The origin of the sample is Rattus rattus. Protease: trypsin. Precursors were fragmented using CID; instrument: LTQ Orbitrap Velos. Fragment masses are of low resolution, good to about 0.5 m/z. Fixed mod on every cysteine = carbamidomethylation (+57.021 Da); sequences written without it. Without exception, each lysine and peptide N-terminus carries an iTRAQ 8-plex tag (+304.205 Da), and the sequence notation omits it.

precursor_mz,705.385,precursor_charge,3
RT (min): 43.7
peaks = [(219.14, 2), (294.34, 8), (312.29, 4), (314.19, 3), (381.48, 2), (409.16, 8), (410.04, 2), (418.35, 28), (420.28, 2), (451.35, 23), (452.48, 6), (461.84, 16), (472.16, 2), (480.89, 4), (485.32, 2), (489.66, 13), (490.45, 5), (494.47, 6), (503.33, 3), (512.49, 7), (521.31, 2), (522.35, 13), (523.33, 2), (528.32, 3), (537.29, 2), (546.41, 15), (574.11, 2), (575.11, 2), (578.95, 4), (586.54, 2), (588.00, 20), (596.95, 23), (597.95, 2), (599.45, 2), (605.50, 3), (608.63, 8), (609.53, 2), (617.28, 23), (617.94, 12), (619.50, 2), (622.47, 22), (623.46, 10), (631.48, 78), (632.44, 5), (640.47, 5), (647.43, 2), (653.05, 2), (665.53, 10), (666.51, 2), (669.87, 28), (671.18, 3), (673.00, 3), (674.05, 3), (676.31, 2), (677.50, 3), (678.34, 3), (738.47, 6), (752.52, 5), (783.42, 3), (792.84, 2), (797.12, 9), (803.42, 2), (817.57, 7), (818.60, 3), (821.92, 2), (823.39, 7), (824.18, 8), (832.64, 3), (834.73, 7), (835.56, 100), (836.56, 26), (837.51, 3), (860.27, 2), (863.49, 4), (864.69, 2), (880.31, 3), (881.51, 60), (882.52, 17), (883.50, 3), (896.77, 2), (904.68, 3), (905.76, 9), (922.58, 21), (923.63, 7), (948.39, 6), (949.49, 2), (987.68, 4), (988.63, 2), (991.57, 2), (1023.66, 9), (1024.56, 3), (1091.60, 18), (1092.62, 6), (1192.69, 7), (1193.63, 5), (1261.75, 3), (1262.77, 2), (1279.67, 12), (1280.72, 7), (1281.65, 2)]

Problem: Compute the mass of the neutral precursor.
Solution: 2113.133 Da; that is (m/z − 1.00728) times 3.

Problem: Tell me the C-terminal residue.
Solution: Lysine (K)

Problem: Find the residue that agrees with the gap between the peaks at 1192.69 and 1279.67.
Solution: Here the gap is 86.98, a match for serine (S) with its residue mass of 87.03.

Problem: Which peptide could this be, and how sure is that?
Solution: SSSVSEPLTSPDTAK
Conf.: 0.99
Also possible: nothing close

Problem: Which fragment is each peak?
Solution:
- y1+, 451.35
- y2+, 522.35
- y3+, 623.46
- y3++, 312.29
- y4+, 738.47
- y5+, 835.56
- y5++, 418.35
- y6+, 922.58
- y6++, 461.84
- y7+, 1023.66
- y7++, 512.49
- y9++, 617.28
- b4+, 665.53
- b5+, 752.52
- b6+, 881.51
- b7++, 489.66
- b8+, 1091.60
- b8++, 546.41
- b9+, 1192.69
- b9++, 596.95
- b10+, 1279.67
- b10++, 640.47
- b13++, 797.12
- y3-H2O+, 605.50
- y5-H2O+, 817.57
- y9-H2O++, 608.63
- b6-H2O+, 863.49
- b9-H2O++, 588.00
- b10-H2O+, 1261.75
- b10-H2O++, 631.48
- y1+ iso1, 452.48
- y2+ iso1, 523.33
- b4+ iso1, 666.51
- y5+ iso1, 836.56
- b6-H2O+ iso1, 864.69
- b6+ iso1, 882.52
- y6+ iso1, 923.63
- y7+ iso1, 1024.56
- b8+ iso1, 1092.62
- b9+ iso1, 1193.63
- b10-H2O+ iso1, 1262.77
- b10+ iso1, 1280.72

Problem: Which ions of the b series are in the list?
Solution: b4, b5, b6, b7, b8, b9, b10 and b13.

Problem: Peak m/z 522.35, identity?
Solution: m/z 522.35, ion y2+, the last 2 residues (AK), charge 1+.

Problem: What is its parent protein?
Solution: peptidylprolyl isomerase (Fkbp15, A0A8I5ZXY2, Rattus norvegicus), residues 319 to 333.

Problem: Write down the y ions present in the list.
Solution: y1, y2, y3, y4, y5, y6, y7 and y9.